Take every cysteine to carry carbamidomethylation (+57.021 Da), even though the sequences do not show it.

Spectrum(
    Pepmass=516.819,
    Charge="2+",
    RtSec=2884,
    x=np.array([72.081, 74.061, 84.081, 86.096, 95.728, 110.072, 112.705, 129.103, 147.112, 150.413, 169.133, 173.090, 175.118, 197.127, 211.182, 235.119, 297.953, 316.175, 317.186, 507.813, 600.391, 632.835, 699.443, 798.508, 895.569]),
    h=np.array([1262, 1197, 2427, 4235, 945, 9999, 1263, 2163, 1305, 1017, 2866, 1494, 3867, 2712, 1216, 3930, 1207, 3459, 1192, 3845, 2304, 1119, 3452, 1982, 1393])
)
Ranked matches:
* HPVVAQIIR 99%
PTMs: none; Molecular formula: C47H81N15O11; Bond coverage: 5 of 8; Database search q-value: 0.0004; Source protein: PhoH-like protein (SP_0948, A0A0H2UPM9); Protein positions: 303-311; Taxon: Streptococcus pneumoniae; Order not shown by the fragments: A5-I8
Identified fragments:
175.118: y1 +R
600.391: y5
699.443: y6 +V
798.508: y7 +V
895.569: y8 +P
235.119: b2 +HP
316.175: b3-H2O
507.813: precursor-H2O(2+)
169.133: int(PV-CO)
197.127: int(PV)
72.081: V immonium
86.096: L/I immonium
110.072: H immonium

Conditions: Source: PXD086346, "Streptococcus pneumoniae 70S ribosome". Origin (species): Streptococcus pneumoniae TIGR4. Sample details: strain: TIGR4; material: purified 70S ribosome; extract: in-gel trypsin digest, three gel slices. Proteolytic enzyme: trypsin. Acquisition instrument: Q Exactive HF.